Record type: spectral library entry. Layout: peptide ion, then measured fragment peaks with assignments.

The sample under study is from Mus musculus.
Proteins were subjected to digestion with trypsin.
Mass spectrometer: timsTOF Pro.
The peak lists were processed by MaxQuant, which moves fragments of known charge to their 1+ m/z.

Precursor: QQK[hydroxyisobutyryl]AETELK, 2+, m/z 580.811
194.0885 13
195.0734 13
297.8367 10
381.2135 17
413.1602 11
427.2315 11
436.2232 38
443.7469 19 y7-H2O^2
450.2002 11
452.7513 52 y7^2
454.2287 160 b3-NH3
473.2155 12
490.2879 54 y4
498.7561 16 b8-H2O^2
508.7785 11
512.7717 11
516.7865 15 y8^2
520.7722 14
525.2620 68 b4-NH3
529.7839 29
562.8002 20
572.4072 12
601.3161 20 y5-H2O
619.3299 110 y5
627.2950 11
636.3032 27
638.7029 18
653.3221 38 b5-H2O
654.3103 31 b5-NH3
672.3530 25 y6-H2O
690.3658 323 y6
700.3521 12
711.3218 11
727.3577 23
737.3501 15
738.3491 17
848.3555 14
865.4039 13
866.3903 14
867.4047 12
883.4159 56 b7-H2O
885.4168 19
886.4951 13 y7-H2O
901.4158 13 b7
902.4406 26
904.4971 230 y7
996.5089 27 b8-H2O
1032.5449 34 y8
1125.5701 90
1142.6010 999
1160.6151 793 p
Match confidence: highly likely

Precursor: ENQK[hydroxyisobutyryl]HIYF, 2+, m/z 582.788
198.0861 36
244.1620 21
284.1377 25
329.1484 156 y2
333.1288 25
337.1197 22
344.1617 27 a3
354.1445 31 b3-H2O
355.1207 27 b3-NH3
387.7069 45
395.7268 26
404.7186 33
418.7147 58 b6^2
423.2186 38
440.7214 26
443.2310 23
454.7306 23
465.2806 24 int. K[hydroxyisobutyryl]HI
477.2471 53
489.7928 38
490.8107 22
508.2798 27
519.7623 25
536.3132 70
552.2672 27
564.7789 28
566.7729 43
569.2766 40
573.8356 36
579.2935 45 y4
603.3360 37
611.3008 44
628.3079 22
692.3573 23
705.3330 27 b5-H2O
716.4331 65
723.3426 46 b5
749.7033 32
750.4380 295
760.3396 26
763.4460 32
783.3695 30
793.4118 27 y5
794.4186 40
802.3914 22
808.4330 31 a6
816.3948 29
818.4187 238 b6-H2O
836.4311 188 b6
879.5010 59
888.4831 34
903.4633 33
921.4722 41 y6
977.5723 109
980.5410 115
981.4821 106 b7-H2O
982.4656 57 b7-NH3
999.4983 198 b7
1018.5053 45 y7-NH3
1035.5262 21 y7
1092.5876 43
1110.5153 54
1146.5613 133
1164.5699 999 p
Match confidence: highly likely